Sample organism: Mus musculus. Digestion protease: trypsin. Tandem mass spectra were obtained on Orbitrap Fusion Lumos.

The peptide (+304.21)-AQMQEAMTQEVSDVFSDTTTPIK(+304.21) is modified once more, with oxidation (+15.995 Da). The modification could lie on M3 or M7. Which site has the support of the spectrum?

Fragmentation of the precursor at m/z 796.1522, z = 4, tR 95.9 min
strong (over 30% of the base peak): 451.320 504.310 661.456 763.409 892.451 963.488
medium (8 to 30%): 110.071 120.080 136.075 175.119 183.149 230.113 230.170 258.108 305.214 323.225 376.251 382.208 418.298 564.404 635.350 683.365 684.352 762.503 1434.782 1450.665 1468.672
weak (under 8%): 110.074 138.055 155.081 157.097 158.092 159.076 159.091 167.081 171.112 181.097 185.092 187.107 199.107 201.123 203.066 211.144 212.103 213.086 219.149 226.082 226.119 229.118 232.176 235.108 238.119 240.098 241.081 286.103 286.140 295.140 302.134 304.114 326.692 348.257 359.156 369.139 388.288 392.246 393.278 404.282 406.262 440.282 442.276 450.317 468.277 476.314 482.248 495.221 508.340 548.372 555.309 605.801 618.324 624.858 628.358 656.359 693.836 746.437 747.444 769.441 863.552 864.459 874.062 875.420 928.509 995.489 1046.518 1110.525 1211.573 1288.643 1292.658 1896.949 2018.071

There is a fit between b4 at 763.409, b5 at 892.451 and b6 at 963.488 and M7, and none between b4 at 763.409, b5 at 892.451 and b6 at 963.488 and M3. Site: M7. Peptide: (+304.21)-AQMQEAM(+15.99)TQEVSDVFSDTTTPIK(+304.21).

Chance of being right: 99%
Fragment annotation: 120.080: Imm-F; 171.112: int TP-CO; 181.097: int TP-H2O; 183.149: int PI-CO; 187.107: int VS; 199.107: int TP; 201.123: int EV-CO; 203.066: int SD; 211.144: int PI; 212.103: int TQ-H2O; 229.118: int EV; 230.113: int TQ; 235.108: int FS; 240.098: int QE-H2O; 258.108: int QE; 286.103: int SDT-H2O; 302.134: int VSD; 304.114: int SDT; 305.214: intact tag; 348.257: a1; 359.156: int TQE; 376.251: b1; 451.320: y1; 476.314: a2; 504.310: b2; 564.404: y2; 618.324: b3-NH3; 635.350: b3; 661.456: y3; 762.503: y4; 763.409: b4; 863.552: y5; 864.459: a5; 875.420: b5-NH3; 892.451: b5; 963.488: b6; 1046.518: b7-CH4SO; 1110.525: b7; 1211.573: b8; 1450.665: b10-H2O; 1468.672: b10